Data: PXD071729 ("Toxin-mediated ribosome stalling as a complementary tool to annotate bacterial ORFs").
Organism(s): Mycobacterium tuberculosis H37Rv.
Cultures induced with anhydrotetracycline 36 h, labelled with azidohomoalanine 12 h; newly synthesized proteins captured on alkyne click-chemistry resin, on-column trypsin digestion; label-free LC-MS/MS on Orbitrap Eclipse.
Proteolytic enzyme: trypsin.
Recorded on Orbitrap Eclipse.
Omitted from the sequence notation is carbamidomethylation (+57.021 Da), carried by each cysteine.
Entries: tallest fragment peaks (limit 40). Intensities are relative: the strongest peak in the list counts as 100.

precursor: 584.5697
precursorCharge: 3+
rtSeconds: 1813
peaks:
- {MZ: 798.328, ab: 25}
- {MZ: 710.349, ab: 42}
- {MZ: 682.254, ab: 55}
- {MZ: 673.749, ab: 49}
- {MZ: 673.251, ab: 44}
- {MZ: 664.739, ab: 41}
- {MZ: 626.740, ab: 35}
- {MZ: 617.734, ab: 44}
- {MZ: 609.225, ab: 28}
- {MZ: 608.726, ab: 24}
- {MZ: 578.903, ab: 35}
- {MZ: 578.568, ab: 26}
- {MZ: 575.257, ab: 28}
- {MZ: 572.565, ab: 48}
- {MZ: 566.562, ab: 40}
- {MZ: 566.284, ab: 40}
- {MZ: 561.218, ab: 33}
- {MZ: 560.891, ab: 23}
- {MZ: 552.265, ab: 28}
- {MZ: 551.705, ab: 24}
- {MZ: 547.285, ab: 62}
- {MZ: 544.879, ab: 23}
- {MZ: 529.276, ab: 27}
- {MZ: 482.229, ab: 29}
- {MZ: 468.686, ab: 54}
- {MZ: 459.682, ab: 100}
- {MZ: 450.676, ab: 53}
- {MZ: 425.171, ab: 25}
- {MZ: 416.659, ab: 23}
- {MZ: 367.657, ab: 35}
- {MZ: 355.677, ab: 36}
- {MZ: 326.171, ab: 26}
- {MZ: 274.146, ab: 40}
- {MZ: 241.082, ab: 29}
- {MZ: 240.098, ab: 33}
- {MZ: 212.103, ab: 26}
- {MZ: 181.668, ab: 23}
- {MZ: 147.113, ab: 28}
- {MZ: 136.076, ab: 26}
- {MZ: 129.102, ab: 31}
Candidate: QEIENSDSDYDREK + an aluminium ion in place of three protons (+23.958 Da) (site open)
Certainty: 0.40
Measured neutral mass: 1750.687 Da
Peak annotations: y1-H2O = 129.102, Y immonium = 136.076, y1 = 147.113, b2-H2O = 240.098, b2-NH3 = 241.082, y4++ = 274.146, y5++ = 355.677, y6-NH3++ = 416.659, y6++ = 425.171, y7-H2O++ = 459.682, y7++ = 468.686, b4-H2O = 482.229, y4-H2O = 529.276, y4 = 547.285, precursor-H2O+++ = 578.568, precursor-H2O+++ 13C = 578.903, y10-H2O++ = 617.734, y10++ = 626.740, y11-H2O++ = 682.254, y5 = 710.349, b7-H2O = 798.328